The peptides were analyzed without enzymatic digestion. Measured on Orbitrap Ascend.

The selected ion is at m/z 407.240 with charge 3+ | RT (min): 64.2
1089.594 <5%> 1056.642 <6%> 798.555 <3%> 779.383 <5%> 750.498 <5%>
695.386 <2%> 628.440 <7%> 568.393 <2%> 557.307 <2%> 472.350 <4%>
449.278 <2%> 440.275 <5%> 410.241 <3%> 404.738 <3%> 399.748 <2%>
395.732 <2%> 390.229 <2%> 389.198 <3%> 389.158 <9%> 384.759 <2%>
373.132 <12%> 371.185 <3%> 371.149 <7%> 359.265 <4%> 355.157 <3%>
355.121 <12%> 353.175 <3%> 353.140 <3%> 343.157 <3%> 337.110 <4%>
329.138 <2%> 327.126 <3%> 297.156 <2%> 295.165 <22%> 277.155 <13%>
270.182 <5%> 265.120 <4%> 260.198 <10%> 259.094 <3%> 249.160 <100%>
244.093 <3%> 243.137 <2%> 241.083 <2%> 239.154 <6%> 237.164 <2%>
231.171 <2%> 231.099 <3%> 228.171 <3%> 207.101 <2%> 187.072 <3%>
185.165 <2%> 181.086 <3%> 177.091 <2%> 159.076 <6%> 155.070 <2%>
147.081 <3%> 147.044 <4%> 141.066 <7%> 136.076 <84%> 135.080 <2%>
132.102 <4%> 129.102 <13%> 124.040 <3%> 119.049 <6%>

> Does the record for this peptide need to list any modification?
No modifications to list.

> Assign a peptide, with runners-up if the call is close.
#1 YEEVARKLVI (prob. 0.99)

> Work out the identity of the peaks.
132.102 (y1), 231.171 (y2), 472.350 (y4), 798.555 (y7), 1056.642 (y9), 265.120 (a2), 136.076 (imm(Y))

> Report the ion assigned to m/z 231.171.
The ion y2 gives the peak at m/z 231.171; it corresponds to the last 2 residues (VI), charge 1+.

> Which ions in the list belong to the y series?
y1, y2, y4, y7 and y9.